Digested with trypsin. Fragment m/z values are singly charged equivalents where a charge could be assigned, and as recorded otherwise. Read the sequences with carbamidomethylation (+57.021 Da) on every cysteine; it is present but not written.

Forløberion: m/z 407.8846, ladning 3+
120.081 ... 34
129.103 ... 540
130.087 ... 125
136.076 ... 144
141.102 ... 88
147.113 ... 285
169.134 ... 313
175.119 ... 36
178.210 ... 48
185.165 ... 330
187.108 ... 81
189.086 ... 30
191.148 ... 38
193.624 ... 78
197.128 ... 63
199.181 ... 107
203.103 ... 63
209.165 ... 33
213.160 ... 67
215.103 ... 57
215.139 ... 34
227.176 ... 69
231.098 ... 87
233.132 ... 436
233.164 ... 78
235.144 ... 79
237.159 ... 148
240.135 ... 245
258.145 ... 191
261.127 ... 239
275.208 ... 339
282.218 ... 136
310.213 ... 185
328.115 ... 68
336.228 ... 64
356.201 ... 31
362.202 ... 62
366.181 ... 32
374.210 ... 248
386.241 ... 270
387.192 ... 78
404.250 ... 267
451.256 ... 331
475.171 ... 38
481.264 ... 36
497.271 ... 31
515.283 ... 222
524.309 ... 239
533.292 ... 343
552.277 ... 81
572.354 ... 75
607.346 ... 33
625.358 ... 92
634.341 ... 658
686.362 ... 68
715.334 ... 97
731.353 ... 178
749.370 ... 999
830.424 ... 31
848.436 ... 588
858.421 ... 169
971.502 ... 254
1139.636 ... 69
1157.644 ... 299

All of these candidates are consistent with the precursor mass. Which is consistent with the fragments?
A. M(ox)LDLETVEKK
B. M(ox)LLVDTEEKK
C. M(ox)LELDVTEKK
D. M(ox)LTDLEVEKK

Option B. Matched b and y ions per candidate: 5 for A, 10 for B, 5 for C and 5 for D.

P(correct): 0.99
Peak identities: 147.11 y1+ +K, 275.21 y2+ +K, 404.25 y3+ +E, 533.29 y4+ +E, 634.34 y5+ +T, 749.37 y6+ +D, 848.44 y7+ +V, 481.26 y8++ +L, 261.13 b2+ +M(ox)L, 374.21 b3+ +L, 129.10 y1-H2O+, 130.09 y1-NH3+, 386.24 y3-H2O+, 193.62 y3-H2O++, 515.28 y4-H2O+, 258.15 y4-H2O++, 731.35 y6-H2O+, 366.18 y6-H2O++, 830.42 y7-H2O+, 197.13 b2-CH4SO+, 310.21 b3-CH4SO+, 356.20 b3-H2O+, 524.31 b5-CH4SO+, 625.36 b6-CH4SO+, 233.13 a2+, 185.17 LV-CO internal, 187.11 VD-CO internal, 199.18 LL-CO internal, 203.10 TE-CO internal, 213.16 LV internal, 215.10 VD internal, 227.18 LL internal, 231.10 TE internal